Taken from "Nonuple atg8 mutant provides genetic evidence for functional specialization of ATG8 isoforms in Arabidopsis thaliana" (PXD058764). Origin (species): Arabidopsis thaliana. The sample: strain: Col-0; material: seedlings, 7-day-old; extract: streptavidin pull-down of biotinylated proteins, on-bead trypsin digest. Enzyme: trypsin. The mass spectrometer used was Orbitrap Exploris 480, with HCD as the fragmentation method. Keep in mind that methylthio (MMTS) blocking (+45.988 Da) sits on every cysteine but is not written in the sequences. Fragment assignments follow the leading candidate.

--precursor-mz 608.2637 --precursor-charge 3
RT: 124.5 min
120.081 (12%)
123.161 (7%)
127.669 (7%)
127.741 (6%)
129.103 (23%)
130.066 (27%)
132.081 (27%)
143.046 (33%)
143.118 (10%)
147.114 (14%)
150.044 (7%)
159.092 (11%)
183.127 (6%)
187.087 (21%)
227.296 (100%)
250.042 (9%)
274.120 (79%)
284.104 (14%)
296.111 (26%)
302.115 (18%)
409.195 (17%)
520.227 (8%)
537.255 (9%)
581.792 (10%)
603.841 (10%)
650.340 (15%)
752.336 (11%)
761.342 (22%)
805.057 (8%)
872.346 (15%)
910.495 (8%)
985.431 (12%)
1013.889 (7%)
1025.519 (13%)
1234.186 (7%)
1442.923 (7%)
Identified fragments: 274.12 (a2), 296.11 (y2), 129.10 (y1-H2O), 761.34 (y12 2+), 302.12 (b2), 409.20 (y3), 650.34 (y5), 284.10 (b2-H2O), 147.11 (y1), 1025.52 (y8), 120.08 (imm F), 159.09 (imm W), 752.34 (y12-H2O 2+), 581.79 (y9 2+), 537.26 (y4), 520.23 (y4-NH3), 910.50 (y7)
Suggested sequence: DWEDDHDFLLQLCK - secure, 99%
Modifications: only the fixed ones | Formula: C80H115N19O26S2 | Theoretical neutral mass: 1821.7702 Da | Share of listed intensity explained: 49% | Bond coverage: 9 of 13 | Order taken from the database: D1-W2, E3-D5, F8-L9